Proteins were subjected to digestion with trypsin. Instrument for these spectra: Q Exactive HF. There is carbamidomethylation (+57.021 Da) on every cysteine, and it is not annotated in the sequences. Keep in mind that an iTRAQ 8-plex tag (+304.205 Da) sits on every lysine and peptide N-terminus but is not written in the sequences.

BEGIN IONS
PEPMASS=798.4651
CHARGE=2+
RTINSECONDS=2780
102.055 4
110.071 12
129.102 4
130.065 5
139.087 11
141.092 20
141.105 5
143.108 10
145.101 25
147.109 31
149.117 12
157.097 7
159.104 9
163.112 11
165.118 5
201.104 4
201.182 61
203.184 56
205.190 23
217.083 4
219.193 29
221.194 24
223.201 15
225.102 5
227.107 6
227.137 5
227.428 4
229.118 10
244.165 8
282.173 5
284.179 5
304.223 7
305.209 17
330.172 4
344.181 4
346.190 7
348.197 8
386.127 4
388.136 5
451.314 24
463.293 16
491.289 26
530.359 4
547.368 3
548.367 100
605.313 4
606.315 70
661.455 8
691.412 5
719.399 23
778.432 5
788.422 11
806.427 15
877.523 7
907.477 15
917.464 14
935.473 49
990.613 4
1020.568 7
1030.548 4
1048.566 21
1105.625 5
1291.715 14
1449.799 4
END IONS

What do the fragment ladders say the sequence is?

Neutral mass 1594.916 Da (precursor m/z 798.4651, 2+).

Take water plus a proton (19.018) as the start and read the y series from the C-terminus:
y1 451.314: +432.296 = K(+304.21)
y2 548.367: +97.053 = P
y3 661.455: +113.088 = L/I
y5 877.523: +216.068 = possibly D + T, or E + S
y6 990.613: +113.090 = L/I
y7 1105.625: +115.012 = D
Taking the last y ion from MH+ leaves 490.30 = W with the terminal +304.21

Take a proton (1.007) as the start and read the b series from the N-terminus:
b1 491.289: +490.282 = W with the terminal +304.21
b2 606.315: +115.026 = D
b3 719.399: +113.084 = L/I
b4 806.427: +87.028 = S
b5 935.473: +129.046 = E
b6 1048.566: +113.093 = L/I
From the end of the b ladder to the whole peptide (MH+, less water): 529.35 = possibly K(+304.21) + P

The matched peptide is WDLSELPK, calculated mass 1594.918 Da. Telling L from I takes more than these masses.

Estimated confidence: 99%
Fragment ions:
  102.055 E immonium
  229.118 internal-DL
  305.209 intact tag
  451.314 y1
  463.293 a1
  491.289 b1
  530.359 y2-H2O
  548.367 y2
  606.315 b2
  661.455 y3
  691.412 a3
  719.399 b3
  778.432 a4
  788.422 b4-H2O
  806.427 b4
  877.523 y5
  907.477 a5
  917.464 b5-H2O
  935.473 b5
  990.613 y6
  1020.568 a6
  1030.548 b6-H2O
  1048.566 b6
  1105.625 y7